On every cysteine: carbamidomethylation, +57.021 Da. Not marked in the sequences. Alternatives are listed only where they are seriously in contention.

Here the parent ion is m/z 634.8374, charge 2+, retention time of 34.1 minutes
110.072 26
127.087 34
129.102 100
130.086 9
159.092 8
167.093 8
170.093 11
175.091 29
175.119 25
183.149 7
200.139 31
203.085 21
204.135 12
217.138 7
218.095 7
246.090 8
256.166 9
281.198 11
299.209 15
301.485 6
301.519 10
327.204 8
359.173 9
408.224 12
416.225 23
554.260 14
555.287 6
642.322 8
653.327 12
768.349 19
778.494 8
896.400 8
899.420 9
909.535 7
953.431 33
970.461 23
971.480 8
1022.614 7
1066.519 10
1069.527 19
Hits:
1. AKVAGAESFGFGK - 0.99
Molecular formula: C58H89N15O17
Error: +3.3 ppm
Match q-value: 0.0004
Observed mass: 1267.660 Da
Order taken from the database: A1-K2, G5-E7, G10-F11, G12-K13
What each peak is: y1-H2O 129.102; y1-NH3 130.086; b2 200.139; y2 204.135; b3-H2O 281.198; b3 299.209; y4 408.224; y5 555.287; y6 642.322; y9 899.420; y10-NH3 953.431; y10 970.461; y11 1069.527
Likely also present: AMLGQDVTYDR/2 at m/z 634.80, with y1 175.119; b2 203.085; y4 554.260; y5 653.327; y6 768.349; y9 1066.519

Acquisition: The sample comes from Streptomyces peucetius subsp. caesius. The peptides come from proteins digested with trypsin. Setup: Q Exactive HF, HCD.